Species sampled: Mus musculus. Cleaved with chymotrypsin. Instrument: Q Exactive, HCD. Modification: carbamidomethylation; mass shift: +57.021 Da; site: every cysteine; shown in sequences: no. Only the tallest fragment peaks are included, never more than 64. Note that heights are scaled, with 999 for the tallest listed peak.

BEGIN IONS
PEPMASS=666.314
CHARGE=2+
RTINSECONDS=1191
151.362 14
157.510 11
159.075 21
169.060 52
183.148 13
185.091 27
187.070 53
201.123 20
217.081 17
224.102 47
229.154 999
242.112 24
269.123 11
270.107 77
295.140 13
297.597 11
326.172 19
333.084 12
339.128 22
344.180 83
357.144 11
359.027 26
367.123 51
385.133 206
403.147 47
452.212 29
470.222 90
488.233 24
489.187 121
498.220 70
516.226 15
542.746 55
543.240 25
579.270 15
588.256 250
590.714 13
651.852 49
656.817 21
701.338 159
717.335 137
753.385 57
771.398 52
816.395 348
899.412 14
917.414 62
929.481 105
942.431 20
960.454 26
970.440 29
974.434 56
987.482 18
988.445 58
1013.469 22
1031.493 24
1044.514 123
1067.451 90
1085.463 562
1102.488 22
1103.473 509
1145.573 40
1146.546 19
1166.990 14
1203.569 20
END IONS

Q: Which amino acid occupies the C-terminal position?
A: L/I = leucine or isoleucine.

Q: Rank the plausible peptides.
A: Q[+0.9840]GTDIVRGCDPL
Certainty: 99%

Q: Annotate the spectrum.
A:
  229.154 y2
  344.180 y3
  717.335 y6
  816.395 y7
  929.481 y8
  1044.514 y9
  1145.573 y10
  187.070 b2
  403.147 b4
  516.226 b5
  771.398 b7
  988.445 b9
  1103.473 b10
  326.172 y3-H2O
  169.060 b2-H2O
  270.107 b3-H2O
  385.133 b4-H2O
  498.220 b5-H2O
  753.385 b7-H2O
  970.440 b9-H2O
  1085.463 b10-H2O
  543.240 b10-H2O++
  159.075 a2
  488.233 a5
  960.454 a9
  217.081 int. TD
  333.084 int. GCD
  489.187 int. RGCD

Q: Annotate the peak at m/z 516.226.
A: m/z 516.226 corresponds to b5, i.e. the first 5 residues (QGTDI), charge 1+.

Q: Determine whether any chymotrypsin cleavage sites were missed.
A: No missed cleavages.

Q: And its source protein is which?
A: ADAMTS-like protein 2 (Adamtsl2, Q7TSK7), residues 888 to 899.